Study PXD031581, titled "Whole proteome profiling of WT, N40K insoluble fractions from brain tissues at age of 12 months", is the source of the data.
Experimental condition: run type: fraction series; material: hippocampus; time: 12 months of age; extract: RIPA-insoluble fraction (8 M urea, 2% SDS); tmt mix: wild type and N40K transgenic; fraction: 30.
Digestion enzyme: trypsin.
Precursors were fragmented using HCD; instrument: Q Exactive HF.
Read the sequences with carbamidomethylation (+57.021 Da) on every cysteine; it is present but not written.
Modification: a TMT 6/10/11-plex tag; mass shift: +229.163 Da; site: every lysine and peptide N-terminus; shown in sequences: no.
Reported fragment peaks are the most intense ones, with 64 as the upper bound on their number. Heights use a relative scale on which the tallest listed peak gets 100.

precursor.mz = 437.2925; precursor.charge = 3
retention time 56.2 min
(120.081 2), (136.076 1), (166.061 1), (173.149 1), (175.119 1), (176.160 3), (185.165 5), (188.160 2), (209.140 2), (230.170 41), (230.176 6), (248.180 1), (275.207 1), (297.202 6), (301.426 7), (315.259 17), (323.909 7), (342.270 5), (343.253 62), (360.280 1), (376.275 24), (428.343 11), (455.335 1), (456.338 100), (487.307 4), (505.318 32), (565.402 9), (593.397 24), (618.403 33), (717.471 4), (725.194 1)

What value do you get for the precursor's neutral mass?
From (m/z − 1.00728) × 3 we get 1308.856 Da.

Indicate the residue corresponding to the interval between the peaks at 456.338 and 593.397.
The gap is 137.059, which matches histidine (H), residue mass 137.059.

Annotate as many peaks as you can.
376.275 (y1+) | 505.318 (y2+) | 618.403 (y3+) | 717.471 (y4+) | 343.253 (b1+) | 456.338 (b2+) | 593.397 (b3+) | 297.202 (b3++) | 487.307 (y2-H2O+) | 315.259 (a1+) | 428.343 (a2+) | 565.402 (a3+) | 230.170 (whole tag)

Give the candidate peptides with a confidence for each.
{"IIHVLEK": "99%"}

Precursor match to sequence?
That is an error of +1.7 ppm, since the calculated m/z is 437.2918.

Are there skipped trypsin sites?
No.

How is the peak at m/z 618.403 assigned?
What appears at m/z 618.403 is y3+, namely the last 3 residues (LEK), charge 1+.